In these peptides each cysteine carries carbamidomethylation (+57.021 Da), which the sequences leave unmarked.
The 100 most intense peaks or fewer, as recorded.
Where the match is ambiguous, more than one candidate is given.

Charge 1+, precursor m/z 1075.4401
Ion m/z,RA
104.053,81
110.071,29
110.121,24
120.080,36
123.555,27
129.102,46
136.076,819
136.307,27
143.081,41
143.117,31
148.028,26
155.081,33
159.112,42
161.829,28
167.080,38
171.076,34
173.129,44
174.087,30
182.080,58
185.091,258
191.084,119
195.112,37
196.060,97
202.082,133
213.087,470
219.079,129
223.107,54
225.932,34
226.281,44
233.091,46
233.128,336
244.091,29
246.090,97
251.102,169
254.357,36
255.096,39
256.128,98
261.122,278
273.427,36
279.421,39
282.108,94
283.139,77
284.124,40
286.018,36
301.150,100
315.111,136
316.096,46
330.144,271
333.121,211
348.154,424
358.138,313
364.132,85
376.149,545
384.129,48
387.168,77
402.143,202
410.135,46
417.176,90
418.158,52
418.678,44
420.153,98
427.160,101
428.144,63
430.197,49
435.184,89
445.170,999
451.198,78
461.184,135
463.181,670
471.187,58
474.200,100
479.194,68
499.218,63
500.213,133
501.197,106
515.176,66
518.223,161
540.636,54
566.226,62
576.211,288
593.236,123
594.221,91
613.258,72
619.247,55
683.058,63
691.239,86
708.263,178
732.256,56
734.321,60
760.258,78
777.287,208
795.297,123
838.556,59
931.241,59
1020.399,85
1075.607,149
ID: DPYSMNSVY, confident
Modifications: none | Precursor mass error: +0.0 ppm | Intensity explained: 64% | Bond coverage: 7 of 8 | Observed mass: 1074.433 Da | Residues whose order the peaks leave open: D1-P2
Assignments: M immonium (104.053); Y immonium (136.076); NS-CO internal (174.087); y1 (182.080); a2 (185.091); SM-CO internal (191.084); NS internal (202.082); b2 (213.087); SM internal (219.079); YS-CO internal (223.107); YS-H2O internal (233.091); PY-CO internal (233.128); MN internal (246.090); YS internal (251.102); PY internal (261.122); NSV-H2O internal (283.139); NSV internal (301.150); SMN-H2O internal (315.111); SMN internal (333.121); a3 (348.154); b3 (376.149); SMNS internal (420.153); a4 (435.184); b4-H2O (445.170); b4 (463.181); PYSM internal (479.194); a5 (566.226); b5-H2O (576.211); PYSMN internal (593.236); b5 (594.221); y5 (613.258); b6-NH3 (691.239); b6 (708.263); b7-H2O (777.287); b7 (795.297)

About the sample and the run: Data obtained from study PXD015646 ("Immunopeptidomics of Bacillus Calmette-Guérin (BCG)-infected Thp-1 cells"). Sample conditions: organism: Homo sapiens infected with Mycobacterium bovis BCG; strain: THP-1; material: macrophage-like cells (PMA-differentiated); treatment: infection with BCG-GFP; extract: HLA class I-bound peptides (W6/32 immunoprecipitation); fraction: pooled odd HPLC fractions. Digestion enzyme: none used. The instrument in this experiment was Orbitrap Fusion Lumos.